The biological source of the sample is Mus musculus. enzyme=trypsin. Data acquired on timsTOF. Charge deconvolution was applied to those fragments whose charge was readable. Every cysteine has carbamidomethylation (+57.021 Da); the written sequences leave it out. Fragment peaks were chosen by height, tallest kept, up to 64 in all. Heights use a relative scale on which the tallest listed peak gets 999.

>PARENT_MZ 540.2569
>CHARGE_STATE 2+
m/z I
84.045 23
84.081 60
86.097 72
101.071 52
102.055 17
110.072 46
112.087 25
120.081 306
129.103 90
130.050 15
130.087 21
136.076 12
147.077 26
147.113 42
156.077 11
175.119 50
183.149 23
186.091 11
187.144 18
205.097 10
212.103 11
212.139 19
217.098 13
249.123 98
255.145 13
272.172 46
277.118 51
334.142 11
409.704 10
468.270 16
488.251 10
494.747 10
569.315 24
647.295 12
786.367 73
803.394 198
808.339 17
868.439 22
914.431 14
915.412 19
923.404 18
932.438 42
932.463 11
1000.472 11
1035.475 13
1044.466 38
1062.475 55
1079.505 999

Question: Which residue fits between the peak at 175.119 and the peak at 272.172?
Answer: Between the peaks lies a gap of 97.053, matching proline (P), for which the residue mass is 97.053.

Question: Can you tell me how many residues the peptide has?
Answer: Length: 9 residues.

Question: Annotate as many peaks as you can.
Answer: 84.045 imm E-H2O, 102.055 imm E, 112.087 imm R-NH3, 120.081 imm F, 175.119 y1, 249.123 a2, 255.145 y2-NH3, 272.172 y2, 277.118 b2, 334.142 b3, 468.270 y4-NH3, 569.315 y5-NH3, 786.367 y7-NH3, 803.394 y7, 808.339 b7, 914.431 y8-H2O, 915.412 y8-NH3, 932.438 y8, 1079.505 prec

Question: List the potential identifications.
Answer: FEGCTGRPR
Match probability: 99%
Other candidates: none in contention

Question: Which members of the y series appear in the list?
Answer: y1, y2, y7 and y8.

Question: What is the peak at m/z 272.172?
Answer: m/z 272.172 is labelled y2, which refers to the last 2 residues (PR), charge 1+.